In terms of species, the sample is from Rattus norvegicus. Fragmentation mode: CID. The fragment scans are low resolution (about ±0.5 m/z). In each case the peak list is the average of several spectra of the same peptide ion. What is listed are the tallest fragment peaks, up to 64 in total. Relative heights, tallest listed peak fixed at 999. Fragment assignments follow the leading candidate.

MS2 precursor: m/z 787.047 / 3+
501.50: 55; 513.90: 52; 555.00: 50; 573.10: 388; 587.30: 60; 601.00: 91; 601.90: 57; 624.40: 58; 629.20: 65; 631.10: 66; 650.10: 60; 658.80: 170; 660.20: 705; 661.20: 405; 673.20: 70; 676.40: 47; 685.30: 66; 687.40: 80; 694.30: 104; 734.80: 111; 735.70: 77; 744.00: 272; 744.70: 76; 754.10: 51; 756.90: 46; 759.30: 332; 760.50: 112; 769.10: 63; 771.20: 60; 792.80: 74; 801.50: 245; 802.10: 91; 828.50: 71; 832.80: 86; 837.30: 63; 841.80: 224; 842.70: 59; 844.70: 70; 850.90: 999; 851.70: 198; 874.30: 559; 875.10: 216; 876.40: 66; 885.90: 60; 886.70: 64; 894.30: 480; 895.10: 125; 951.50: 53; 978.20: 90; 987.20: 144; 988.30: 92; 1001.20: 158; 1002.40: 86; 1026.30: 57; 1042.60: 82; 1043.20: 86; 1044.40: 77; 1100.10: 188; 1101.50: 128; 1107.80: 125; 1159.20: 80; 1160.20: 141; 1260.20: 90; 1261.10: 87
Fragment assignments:
- y5, 573.10
- b12++, 601.00
- y6, 660.20
- y7, 759.30
- b17++, 850.90
- y8, 874.30
- b18++, 894.30
- b20++, 978.20
- y9, 987.20
- y9 isotope, 988.30
- b10, 1001.20
- y10-H2O, 1026.30
- b21++, 1042.60
- y21++, 1107.80
Rank 1: GSGQEEEKGVVTNGLDVSPAEEK (prob. 0.99)
Formula: C97H159N27O41
Theoretical neutral mass: 2358.1187 Da
Explained intensity: 46%
Cleavages seen: 10 of 22
Protein: Neurofilament medium polypeptide (Nefm, P12839)
Residues: 750-772
Taxon: Rattus norvegicus
Order taken from the database: G1-S2, G3-V10, V11-T12, N13-G14, P19-A20, E22-K23